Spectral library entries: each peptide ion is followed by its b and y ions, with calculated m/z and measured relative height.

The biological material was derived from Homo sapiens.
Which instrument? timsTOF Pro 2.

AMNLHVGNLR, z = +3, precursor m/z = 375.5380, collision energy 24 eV
peak 288.203 I=37 [y2]
peak 348.201 I=40 [y6^2+]
peak 402.246 I=13 [y3]
peak 430.212 I=26 [b4]
peak 459.267 I=24 [y4]
peak 461.764 I=33 [y8^2+]
peak 527.285 I=33 [y9^2+]
peak 558.336 I=100 [y5]
peak 695.395 I=38 [y6]
peak 808.479 I=31 [y7]
peak 922.522 I=19 [y8]

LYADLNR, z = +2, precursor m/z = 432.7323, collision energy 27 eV
peak 277.155 I=12 [b2]
peak 289.162 I=12 [y2]
peak 348.192 I=7 [b3]
peak 402.246 I=18 [y3]
peak 463.219 I=5 [b4]
peak 517.273 I=30 [y4]
peak 588.310 I=100 [y5]
peak 751.373 I=51 [y6]

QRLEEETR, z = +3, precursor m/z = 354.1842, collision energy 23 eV
peak 276.167 I=93 [y2]
peak 285.167 I=46 [b2]
peak 332.151 I=36 [y5^2+]
peak 398.251 I=20 [b3]
peak 405.209 I=40 [y3]
peak 466.743 I=100 [y7^2+]
peak 527.294 I=38 [b4]
peak 534.252 I=59 [y4]
peak 656.336 I=52 [b5]
peak 663.294 I=37 [y5]
peak 776.378 I=57 [y6]

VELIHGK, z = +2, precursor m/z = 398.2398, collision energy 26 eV
peak 204.134 I=14 [y2]
peak 229.118 I=10 [b2]
peak 341.193 I=52 [y3]
peak 342.202 I=13 [b3]
peak 454.277 I=27 [y4]
peak 455.286 I=10 [b4]
peak 567.361 I=86 [y5]
peak 649.367 I=18 [b6]
peak 696.404 I=100 [y6]

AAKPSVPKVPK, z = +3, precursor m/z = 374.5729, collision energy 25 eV
peak 244.166 I=100 [y2]
peak 271.176 I=26 [b3]
peak 284.694 I=32 [y5^2+]
peak 334.229 I=27 [y6^2+]
peak 343.234 I=24 [y3]
peak 368.229 I=23 [b4]
peak 426.271 I=28 [y8^2+]
peak 455.261 I=16 [b5]
peak 471.329 I=20 [y4]
peak 490.319 I=24 [y9^2+]
peak 554.330 I=38 [b6]
peak 568.382 I=79 [y5]
peak 651.382 I=29 [b7]
peak 667.450 I=23 [y6]
peak 754.482 I=20 [y7]
peak 779.477 I=5 [b8]
peak 851.535 I=18 [y8]

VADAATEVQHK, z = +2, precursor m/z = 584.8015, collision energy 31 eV
peak 284.172 I=39 [y2]
peak 286.140 I=20 [b3]
peak 357.177 I=40 [b4]
peak 412.230 I=19 [y3]
peak 428.214 I=18 [b5]
peak 511.299 I=39 [y4]
peak 529.262 I=11 [b6]
peak 640.341 I=39 [y5]
peak 658.304 I=22 [b7]
peak 741.389 I=86 [y6]
peak 757.373 I=22 [b8]
peak 812.426 I=100 [y7]
peak 883.463 I=48 [y8]
peak 885.431 I=5 [b9]
peak 998.490 I=49 [y9]
peak 1022.490 I=14 [b10]
peak 1069.527 I=11 [y10]

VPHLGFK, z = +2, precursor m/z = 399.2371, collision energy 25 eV
peak 197.128 I=12 [b2]
peak 351.203 I=4 [y3]
peak 601.346 I=100 [y5]
peak 651.361 I=4 [b6]
peak 698.398 I=4 [y6]

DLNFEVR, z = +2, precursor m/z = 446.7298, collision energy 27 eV
peak 229.118 I=5 [b2]
peak 274.187 I=9 [y2]
peak 343.161 I=12 [b3]
peak 403.230 I=14 [y3]
peak 550.298 I=36 [y4]
peak 619.272 I=4 [b5]
peak 664.341 I=100 [y5]
peak 777.425 I=8 [y6]